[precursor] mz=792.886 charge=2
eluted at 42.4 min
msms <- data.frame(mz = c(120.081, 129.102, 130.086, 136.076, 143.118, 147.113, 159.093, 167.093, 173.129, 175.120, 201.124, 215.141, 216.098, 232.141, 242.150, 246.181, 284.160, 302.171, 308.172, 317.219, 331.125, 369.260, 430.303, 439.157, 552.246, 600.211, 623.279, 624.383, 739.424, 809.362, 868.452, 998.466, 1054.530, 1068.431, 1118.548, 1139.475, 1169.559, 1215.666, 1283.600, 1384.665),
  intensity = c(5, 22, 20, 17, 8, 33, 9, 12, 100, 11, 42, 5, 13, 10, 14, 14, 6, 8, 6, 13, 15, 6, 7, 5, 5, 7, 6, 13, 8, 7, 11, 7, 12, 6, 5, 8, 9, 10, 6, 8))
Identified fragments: 129.102: y1-H2O, 130.086: y1-NH3, 147.113: y1, 159.093: immonium W, 173.129: a2, 201.124: b2, 215.141: int LT, 216.098: int TN, 246.181: y2, 284.160: b3-H2O, 302.171: b3, 308.172: int H(cam)L, 317.219: y3, 331.125: int TND, 430.303: y4, 439.157: int EDH(cam), 624.383: y5, 868.452: y7, 1054.530: y8, 1169.559: y9, 1283.600: y10
Proposed sequence: SLTNDWEDH(cam)LAVK
Estimated confidence: fairly high
Competing matches: none
Mods: carbamidomethylation on H9
Molecular formula: C69H105N19O24
Observed mass: 1583.757 Da

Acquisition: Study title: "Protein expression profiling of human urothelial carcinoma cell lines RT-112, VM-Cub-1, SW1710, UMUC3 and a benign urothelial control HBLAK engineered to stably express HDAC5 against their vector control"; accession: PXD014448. Taxon: Homo sapiens. Recorded for this sample: strain: UM-UC-3; material: cultured cells; genotype: HDAC5 overexpression (lentiviral); health: urothelial carcinoma; medium: DMEM GlutaMAX with 10% fetal calf serum. The peptides result from digestion with trypsin. The spectra come from Q Exactive, and fragmentation was by HCD.